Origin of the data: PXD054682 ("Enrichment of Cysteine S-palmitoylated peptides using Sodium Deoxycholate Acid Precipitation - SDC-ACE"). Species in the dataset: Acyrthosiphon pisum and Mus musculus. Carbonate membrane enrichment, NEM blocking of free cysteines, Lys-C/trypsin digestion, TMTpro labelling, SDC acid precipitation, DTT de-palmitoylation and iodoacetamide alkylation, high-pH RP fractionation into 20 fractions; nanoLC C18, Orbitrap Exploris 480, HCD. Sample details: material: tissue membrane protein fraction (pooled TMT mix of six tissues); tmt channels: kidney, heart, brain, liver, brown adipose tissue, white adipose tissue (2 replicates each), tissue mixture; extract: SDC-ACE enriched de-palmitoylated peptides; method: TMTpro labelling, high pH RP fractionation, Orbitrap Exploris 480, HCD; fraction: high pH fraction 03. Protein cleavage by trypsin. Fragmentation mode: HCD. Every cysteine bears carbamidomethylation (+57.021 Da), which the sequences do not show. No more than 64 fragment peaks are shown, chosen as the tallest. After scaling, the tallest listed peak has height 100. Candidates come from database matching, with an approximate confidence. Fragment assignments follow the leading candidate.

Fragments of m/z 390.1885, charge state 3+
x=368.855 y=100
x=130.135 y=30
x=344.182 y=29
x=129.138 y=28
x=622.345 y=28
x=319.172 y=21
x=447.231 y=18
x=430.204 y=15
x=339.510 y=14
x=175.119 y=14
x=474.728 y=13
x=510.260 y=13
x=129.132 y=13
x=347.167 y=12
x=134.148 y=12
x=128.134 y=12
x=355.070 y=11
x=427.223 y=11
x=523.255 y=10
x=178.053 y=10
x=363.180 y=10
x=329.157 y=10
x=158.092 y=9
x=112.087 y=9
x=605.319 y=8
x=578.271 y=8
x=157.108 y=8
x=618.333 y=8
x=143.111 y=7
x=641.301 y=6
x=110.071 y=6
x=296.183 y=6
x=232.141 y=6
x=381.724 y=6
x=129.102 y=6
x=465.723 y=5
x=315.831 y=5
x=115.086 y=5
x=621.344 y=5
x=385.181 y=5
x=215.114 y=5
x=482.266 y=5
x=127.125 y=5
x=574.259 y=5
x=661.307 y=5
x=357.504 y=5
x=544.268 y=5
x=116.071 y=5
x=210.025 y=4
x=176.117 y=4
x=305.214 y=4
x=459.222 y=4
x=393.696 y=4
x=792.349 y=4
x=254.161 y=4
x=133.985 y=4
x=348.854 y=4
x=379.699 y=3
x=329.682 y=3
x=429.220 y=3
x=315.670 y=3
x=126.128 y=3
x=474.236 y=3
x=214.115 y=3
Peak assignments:
175.119	y1 +R
232.141	y2 +G
319.172	y3 +S
447.231	y4 +Q
578.271	y5 +M
157.108	b2²⁺ +RR
158.092	y1-NH3
215.114	y2-NH3
429.220	y4-H2O
430.204	y4-NH3
661.307	y6-CH4SO
792.349	y7-CH4SO
296.183	b2-NH3
427.223	b3-NH3
214.115	b3-NH3²⁺
574.259	b4-NH3
368.855	parent-CH4SO³⁺
112.087	R-NH3 immonium
Ranked matches:
#1 RRMM(ox)MQSGR, more likely than not
#2 RRM(ox)MMQSGR, less likely
Same sequence; the site is what is uncertain.